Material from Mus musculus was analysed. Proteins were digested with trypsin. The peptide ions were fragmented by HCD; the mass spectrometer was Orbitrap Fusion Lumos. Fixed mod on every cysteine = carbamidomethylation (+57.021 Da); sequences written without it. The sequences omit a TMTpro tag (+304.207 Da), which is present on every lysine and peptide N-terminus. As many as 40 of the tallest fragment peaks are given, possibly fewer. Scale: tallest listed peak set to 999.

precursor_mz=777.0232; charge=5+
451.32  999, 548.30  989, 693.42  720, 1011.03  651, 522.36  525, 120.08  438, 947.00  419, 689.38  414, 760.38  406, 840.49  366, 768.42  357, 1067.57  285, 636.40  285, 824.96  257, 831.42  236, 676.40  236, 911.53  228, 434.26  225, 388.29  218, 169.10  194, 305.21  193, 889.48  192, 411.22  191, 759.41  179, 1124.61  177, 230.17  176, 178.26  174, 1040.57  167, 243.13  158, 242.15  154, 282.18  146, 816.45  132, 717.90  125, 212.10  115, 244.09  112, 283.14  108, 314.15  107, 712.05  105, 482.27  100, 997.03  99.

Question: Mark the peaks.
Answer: 451.32 = y1 +K | 522.36 = y2 +A | 636.40 = y3 +N | 693.42 = y4 +G | 840.49 = y5 +F | 911.53 = y6 +A | 1040.57 = y7 +E | 434.26 = b1 +E | 548.30 = b2 +N | 760.38 = b4 +PN(deam) | 831.42 = b5 +A | 689.38 = b7^2 +NK | 717.90 = b8^2 +G | 768.42 = b9^2 +T | 824.96 = b10^2 +L | 889.48 = b11^2 +E | 947.00 = b12^2 +D | 1011.03 = b13^2 +Q | 1067.57 = b14^2 +I | 676.40 = y4-17 | 759.41 = b9-18^2 | 816.45 = b10-17^2 | 169.10 = int. PA | 212.10 = int. NP | 242.15 = int. QI | 243.13 = int. LE | 244.09 = int. DQ | 282.18 = int. PAL | 283.14 = int. ANP | 314.15 = int. QAN | 411.22 = int. PALE | 120.08 = imm. F | 305.21 = cleaved tag

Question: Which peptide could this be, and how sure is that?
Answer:
1) ENPN(deam)ANKGTLEDQIIQANPALEAFGNAK (95%)